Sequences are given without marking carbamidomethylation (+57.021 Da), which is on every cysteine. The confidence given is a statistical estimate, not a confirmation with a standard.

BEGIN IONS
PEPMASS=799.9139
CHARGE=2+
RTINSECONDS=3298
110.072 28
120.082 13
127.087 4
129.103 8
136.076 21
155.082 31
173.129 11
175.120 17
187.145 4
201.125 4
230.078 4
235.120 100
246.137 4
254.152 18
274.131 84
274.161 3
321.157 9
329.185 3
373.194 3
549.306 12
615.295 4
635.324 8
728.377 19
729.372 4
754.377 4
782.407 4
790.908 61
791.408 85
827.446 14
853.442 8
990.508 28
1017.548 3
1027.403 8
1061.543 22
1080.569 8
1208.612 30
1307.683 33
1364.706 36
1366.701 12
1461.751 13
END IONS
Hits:
#1 HPGVFAYVLNYYR | 99%
Elemental formula: C78H107N19O18; Calculated monoisotopic mass: 1597.8041 Da; Neutral mass: 1597.813 Da
Peak assignments:
y1+: 175.12
y4+: 615.30
y5+: 728.38
y6+: 827.45
y7+: 990.51
y8+: 1061.54
y9+: 1208.61
y10+: 1307.68
y11+: 1364.71
y12+: 1461.75
b2+: 235.12
y2-NH3+: 321.16
b3-H2O+: 274.13
b7-H2O+: 754.38
b8-H2O+: 853.44
b10-H2O+: 1080.57
precursor-H2O++: 790.91
int. PG-CO: 127.09
int. PG: 155.08
int. PGV: 254.15
int. PGVFAY: 635.32
imm. H: 110.07
imm. F: 120.08
imm. Y: 136.08
precursor-H2O++ M+1: 791.41

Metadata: Source species: Homo sapiens. Proteolysis was carried out with trypsin. Fragmentation technique: HCD.